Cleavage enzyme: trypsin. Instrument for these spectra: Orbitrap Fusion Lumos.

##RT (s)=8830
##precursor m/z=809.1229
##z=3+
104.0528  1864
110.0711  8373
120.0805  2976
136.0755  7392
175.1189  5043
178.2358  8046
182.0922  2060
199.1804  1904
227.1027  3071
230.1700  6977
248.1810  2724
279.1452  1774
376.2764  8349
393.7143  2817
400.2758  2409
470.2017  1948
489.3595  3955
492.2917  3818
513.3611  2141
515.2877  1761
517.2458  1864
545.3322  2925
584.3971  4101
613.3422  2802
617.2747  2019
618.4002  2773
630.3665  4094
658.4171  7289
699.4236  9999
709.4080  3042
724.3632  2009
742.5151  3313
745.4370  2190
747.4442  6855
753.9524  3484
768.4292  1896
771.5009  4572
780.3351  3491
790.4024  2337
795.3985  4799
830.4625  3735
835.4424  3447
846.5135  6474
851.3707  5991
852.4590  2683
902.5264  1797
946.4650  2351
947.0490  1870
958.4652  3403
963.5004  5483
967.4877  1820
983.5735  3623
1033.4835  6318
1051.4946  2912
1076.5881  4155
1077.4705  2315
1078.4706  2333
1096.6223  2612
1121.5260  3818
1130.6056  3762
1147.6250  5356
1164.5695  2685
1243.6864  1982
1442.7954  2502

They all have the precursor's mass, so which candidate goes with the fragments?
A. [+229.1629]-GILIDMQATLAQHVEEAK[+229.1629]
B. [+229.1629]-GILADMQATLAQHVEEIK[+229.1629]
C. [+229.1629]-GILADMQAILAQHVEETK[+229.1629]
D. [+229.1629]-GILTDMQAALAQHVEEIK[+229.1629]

B: [+229.1629]-GILADMQATLAQHVEEIK[+229.1629].

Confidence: 0.99
Peak identities: y1 (376.2764) | y2 (489.3595) | y3 (618.4002) | y4 (747.4442) | y5 (846.5135) | y6 (983.5735) | y6++ (492.2917) | b2 (400.2758) | b3 (513.3611) | b4 (584.3971) | b5 (699.4236) | b6 (830.4625) | b9 (1130.6056) | b10 (1243.6864) | b12 (1442.7954) | Imm-M (104.0528) | Imm-H (110.0711) | intact tag (230.1700)